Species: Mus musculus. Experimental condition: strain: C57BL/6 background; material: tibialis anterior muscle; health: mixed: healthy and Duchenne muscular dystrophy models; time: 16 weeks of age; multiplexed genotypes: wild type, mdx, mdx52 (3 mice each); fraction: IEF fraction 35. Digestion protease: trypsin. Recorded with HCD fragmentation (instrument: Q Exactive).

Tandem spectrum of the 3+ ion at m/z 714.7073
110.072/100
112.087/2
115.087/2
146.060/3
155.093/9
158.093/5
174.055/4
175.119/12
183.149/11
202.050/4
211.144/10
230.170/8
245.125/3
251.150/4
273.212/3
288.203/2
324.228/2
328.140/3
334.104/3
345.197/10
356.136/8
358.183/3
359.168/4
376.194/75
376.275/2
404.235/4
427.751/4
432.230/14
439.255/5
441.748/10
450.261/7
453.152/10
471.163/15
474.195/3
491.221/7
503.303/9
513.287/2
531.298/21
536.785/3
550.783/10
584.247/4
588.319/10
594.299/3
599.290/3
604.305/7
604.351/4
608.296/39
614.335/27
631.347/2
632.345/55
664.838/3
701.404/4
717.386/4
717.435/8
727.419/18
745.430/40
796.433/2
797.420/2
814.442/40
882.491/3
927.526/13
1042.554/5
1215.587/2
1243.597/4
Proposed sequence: (tmt)-DSVTLHW(diox)DLPLIDGGSR (strong)
PTMs: a TMT 6/10/11-plex tag on the N-terminus and dioxidation on W7 | Chemical formula: C91[13C]4H149N24[15N]O31 | Calculated mass: 2141.0956 Da | Error: +2.1 ppm | Observed mass: 2141.100 Da
Fragment annotation:
m/z 110.072: H immonium
m/z 112.087: R-NH3 immonium
m/z 158.093: y1-NH3
m/z 175.119: y1
m/z 183.149: int LP-CO
m/z 211.144: int LP
m/z 230.170: tag ion
m/z 245.125: y2-NH3
m/z 251.150: int LH
m/z 324.228: int LPL
m/z 328.140: int HW(diox)-CO
m/z 334.104: int W(diox)D
m/z 345.197: b1
m/z 356.136: int HW(diox)
m/z 358.183: y4-H2O
m/z 359.168: y4-NH3
m/z 376.194: y4
m/z 404.235: a2
m/z 432.230: b2
m/z 439.255: int DLPL
m/z 441.748: b6^2
m/z 471.163: int HW(diox)D
m/z 474.195: y5-NH3
m/z 491.221: y5
m/z 503.303: a3
m/z 513.287: b3-H2O
m/z 531.298: b3
m/z 550.783: b7^2
m/z 584.247: int LHW(diox)D
m/z 599.290: b8-H2O^2
m/z 604.305: y6
m/z 604.351: a4
m/z 608.296: b8^2
m/z 614.335: b4-H2O
m/z 632.345: b4
m/z 664.838: b9^2
m/z 717.386: y7
m/z 717.435: a5
m/z 727.419: b5-H2O
m/z 745.430: b5
m/z 796.433: y8-H2O
m/z 797.420: y8-NH3
m/z 814.442: y8
m/z 882.491: b6
m/z 927.526: y9
m/z 1042.554: y10
m/z 1215.587: b8
m/z 1243.597: y11-NH3